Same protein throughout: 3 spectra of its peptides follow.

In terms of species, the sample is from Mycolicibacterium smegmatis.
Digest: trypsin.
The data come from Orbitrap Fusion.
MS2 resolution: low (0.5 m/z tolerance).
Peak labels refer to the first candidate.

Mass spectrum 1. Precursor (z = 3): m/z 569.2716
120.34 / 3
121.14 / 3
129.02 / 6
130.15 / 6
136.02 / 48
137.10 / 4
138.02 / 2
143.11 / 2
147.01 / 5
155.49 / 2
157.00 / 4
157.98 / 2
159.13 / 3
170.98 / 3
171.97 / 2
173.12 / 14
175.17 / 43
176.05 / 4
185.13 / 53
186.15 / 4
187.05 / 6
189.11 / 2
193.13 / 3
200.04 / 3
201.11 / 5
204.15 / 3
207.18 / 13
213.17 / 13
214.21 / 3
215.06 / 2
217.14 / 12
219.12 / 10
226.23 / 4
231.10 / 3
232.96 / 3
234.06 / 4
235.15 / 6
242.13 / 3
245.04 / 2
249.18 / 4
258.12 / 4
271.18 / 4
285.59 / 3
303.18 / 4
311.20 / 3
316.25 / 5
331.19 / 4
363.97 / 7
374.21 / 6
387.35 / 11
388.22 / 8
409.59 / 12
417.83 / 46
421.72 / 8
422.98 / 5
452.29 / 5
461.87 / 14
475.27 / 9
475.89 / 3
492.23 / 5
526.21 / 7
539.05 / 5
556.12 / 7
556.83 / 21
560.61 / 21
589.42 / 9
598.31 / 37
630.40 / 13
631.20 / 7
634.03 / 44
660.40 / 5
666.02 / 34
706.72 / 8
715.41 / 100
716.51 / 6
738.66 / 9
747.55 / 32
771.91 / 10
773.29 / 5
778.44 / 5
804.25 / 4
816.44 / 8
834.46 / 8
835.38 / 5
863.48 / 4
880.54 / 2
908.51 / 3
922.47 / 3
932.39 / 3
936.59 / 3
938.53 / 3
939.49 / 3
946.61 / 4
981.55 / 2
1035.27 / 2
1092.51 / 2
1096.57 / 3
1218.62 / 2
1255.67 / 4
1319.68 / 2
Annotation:
ion	m/z
a2	185.13
imm. Y	136.02
y7++	417.83
y1	175.17
y11++	666.02
y6 or y12++	747.55
y9++	556.83
b2	213.17
y10++	630.40
y3	387.35
y8++	475.27
y12-H2O++	738.66
y7	834.46
b11++	660.40
y7 iso1	835.38
b11	1319.68
Suggested sequence: VLYAM(+15.99)YDSGFRPDR
P(correct): 99%

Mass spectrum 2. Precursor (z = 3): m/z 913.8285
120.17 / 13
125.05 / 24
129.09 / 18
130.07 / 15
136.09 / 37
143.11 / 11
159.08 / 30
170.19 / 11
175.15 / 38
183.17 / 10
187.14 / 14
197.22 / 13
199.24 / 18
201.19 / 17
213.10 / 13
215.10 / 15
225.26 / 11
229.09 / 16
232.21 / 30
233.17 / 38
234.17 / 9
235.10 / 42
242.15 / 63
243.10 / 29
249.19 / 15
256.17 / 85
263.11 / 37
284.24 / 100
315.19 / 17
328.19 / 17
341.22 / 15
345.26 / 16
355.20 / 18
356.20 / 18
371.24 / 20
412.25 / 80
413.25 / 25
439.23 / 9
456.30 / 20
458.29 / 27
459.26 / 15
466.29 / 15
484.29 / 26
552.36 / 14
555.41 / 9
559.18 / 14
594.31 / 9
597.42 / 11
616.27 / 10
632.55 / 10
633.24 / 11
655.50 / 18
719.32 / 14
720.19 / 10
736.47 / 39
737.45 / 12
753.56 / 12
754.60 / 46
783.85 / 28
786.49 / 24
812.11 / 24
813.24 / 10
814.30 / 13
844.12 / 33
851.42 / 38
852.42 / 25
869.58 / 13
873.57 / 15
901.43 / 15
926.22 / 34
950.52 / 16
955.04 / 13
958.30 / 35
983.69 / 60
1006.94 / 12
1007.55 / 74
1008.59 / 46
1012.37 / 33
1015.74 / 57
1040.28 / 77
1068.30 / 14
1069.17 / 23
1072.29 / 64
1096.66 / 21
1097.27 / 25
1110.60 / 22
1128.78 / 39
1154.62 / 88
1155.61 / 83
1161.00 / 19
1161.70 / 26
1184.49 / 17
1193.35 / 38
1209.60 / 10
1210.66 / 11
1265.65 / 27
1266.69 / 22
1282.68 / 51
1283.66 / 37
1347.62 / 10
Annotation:
ion	m/z
y18++	1072.29
b3	242.15
y17++	1015.74
y19++	1128.78
y20++	1193.35
y1	175.15
y16++	958.30
y14++	844.12
b5	484.29
y13++	786.49
b2	129.09
b4	355.20
b5-H2O	466.29
y15++	901.43
y5	719.32
b6	597.42
b12-H2O++	632.55
Suggested sequence: AGLIELLDIDDIQAQAILDM(+15.99)QLRR
P(correct): 99%

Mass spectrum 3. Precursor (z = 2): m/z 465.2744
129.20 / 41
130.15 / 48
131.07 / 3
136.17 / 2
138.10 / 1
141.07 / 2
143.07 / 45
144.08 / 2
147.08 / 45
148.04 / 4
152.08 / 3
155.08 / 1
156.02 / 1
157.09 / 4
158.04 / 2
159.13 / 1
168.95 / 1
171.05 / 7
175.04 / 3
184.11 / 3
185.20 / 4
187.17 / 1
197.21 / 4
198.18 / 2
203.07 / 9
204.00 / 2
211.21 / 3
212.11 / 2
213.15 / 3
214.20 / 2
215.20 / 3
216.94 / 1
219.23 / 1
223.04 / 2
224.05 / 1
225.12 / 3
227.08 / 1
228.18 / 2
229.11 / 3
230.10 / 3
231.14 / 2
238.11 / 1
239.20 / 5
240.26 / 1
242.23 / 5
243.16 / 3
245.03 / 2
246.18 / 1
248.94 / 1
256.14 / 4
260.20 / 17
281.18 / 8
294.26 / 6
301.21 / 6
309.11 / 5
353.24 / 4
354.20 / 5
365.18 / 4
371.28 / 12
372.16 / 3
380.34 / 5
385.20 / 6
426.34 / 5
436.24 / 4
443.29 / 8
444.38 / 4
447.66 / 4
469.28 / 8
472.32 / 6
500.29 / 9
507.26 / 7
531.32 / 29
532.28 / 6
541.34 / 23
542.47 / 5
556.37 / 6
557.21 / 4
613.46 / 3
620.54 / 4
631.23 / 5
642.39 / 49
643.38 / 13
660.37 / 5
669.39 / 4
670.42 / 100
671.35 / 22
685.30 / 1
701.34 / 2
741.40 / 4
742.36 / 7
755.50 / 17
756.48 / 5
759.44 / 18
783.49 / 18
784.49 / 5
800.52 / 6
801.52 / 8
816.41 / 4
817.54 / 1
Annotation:
ion	m/z
b6	670.42
a6 or y5-H2O	642.39
a2	143.07
y1	147.08
y1-H2O	129.20
b5	541.34
b6 iso1	671.35
y6	759.44
b7	783.49
y2	260.20
y3-H2O or y6-H2O++	371.28
b2	171.05
b5 iso1	542.47
b7 iso1	784.49
b4	426.34
y5	660.37
y6-H2O	741.40
Suggested sequence: GIVRDELK
P(correct): 95%

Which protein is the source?
DNA gyrase subunit A (gyrA, P48354).

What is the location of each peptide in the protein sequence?
VLYAMYDSGFRPDR (56-69), AGLIELLDIDDIQAQAILDMQLRR (420-443), GIVRDELK (478-485).

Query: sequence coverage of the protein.
The peptides cover 46 of the 842 residues, i.e. 5%.